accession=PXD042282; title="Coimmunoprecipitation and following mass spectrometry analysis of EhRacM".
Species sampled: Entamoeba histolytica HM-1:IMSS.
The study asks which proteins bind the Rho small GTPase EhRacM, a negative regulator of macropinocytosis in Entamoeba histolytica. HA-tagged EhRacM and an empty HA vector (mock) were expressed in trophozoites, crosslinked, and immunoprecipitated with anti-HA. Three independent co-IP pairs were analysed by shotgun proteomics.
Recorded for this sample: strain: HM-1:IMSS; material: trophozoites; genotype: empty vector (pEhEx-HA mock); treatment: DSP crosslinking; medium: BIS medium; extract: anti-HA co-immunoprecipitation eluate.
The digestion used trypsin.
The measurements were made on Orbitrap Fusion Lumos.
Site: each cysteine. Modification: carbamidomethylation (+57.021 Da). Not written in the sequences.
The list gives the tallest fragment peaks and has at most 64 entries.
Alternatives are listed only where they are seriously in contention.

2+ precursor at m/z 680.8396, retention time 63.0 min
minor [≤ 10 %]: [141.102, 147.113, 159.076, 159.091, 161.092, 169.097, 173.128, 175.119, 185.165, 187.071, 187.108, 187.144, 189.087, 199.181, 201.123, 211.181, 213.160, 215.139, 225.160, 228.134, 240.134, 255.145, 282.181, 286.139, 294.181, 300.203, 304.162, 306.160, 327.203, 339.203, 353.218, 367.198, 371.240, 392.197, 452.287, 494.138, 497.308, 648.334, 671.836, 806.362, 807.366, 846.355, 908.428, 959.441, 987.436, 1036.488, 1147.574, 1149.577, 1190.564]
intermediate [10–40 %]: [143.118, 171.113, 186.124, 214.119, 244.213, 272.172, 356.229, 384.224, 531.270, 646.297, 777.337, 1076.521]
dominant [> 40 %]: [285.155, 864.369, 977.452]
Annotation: y1 at 175.119 | y2 at 272.172 | y3 at 371.240 | y4 at 531.270 | y5 at 646.297 | y6 at 777.337 | y7 at 864.369 | y8 at 977.452 | y9 at 1076.521 | y10 at 1190.564 | b2 at 171.113 | b3 at 285.155 | b4 at 384.224 | b5 at 497.308 | y2-NH3 at 255.145 | y7-H2O at 846.355 | y8-H2O at 959.441 | b4-NH3 at 367.198 | a2 at 143.118 | a4 at 356.229 | p-H2O 2+ at 671.836 | internal IS-CO at 173.128 | internal VI-CO at 185.165 | internal NV-CO at 186.124 | internal IS at 201.123 | internal VI at 213.160 | internal NV at 214.119 | internal IN at 228.134 | internal INV at 327.203 | internal SMDC at 494.138
Candidate: GINVISMDCVPR
Probability correct: 99%
Other contenders: none
Modifications: only the fixed ones
Theoretical neutral mass: 1359.6639 Da
Mass error: +0.6 ppm
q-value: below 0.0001
Stretches of unproven order: G1-I2